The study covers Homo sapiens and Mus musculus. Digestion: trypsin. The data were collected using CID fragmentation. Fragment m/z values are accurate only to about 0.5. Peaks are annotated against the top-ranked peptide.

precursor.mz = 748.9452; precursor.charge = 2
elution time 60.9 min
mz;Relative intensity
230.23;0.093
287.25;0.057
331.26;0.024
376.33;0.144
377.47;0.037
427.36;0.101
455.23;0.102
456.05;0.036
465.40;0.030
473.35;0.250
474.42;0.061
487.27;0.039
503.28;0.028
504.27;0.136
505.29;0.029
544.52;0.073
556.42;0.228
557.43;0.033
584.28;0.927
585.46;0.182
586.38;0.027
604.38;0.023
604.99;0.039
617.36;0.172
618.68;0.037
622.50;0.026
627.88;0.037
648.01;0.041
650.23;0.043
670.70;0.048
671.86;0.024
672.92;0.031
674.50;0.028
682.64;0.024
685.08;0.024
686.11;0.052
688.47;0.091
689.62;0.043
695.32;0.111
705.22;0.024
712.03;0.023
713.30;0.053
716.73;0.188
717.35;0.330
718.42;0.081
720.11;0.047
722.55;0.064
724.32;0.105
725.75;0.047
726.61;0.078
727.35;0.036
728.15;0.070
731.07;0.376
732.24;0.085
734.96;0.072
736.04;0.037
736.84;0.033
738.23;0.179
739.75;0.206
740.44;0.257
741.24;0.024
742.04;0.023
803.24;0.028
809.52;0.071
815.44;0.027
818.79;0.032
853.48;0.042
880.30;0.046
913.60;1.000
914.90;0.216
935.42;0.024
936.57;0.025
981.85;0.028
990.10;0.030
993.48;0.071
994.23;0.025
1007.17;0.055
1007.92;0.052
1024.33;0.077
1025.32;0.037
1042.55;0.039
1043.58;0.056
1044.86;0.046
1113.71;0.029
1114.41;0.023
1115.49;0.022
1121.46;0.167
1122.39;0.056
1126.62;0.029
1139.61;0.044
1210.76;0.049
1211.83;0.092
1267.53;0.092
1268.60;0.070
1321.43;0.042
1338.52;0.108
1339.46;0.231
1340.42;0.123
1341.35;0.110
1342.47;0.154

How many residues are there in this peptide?
10 residues.

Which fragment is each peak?
b1: 287.25
y1: 376.33
y1 isotope: 377.47
a3: 427.36
b3: 455.23
b3 isotope: 456.05
y2-NH3: 487.27
y2: 504.27
y2 isotope: 505.29
b4: 584.28
b4 isotope: 585.46
y3: 617.36
y4: 688.47
y4 isotope: 689.62
prec-H2O^2+: 739.75
b6: 809.52
y6: 913.60
b8: 993.48
y7: 1042.55
b9: 1121.46
b9 isotope: 1122.39

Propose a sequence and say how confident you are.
{"(tmt)-GPAEPQALQK(tmt)": "99%"}

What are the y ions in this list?
y1, y2, y3, y4, y6 and y7.

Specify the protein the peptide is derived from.
Multiple C2 and transmembrane domain-containing protein 1 (Mctp1, E9PV86, Mus musculus), residues 222 to 231.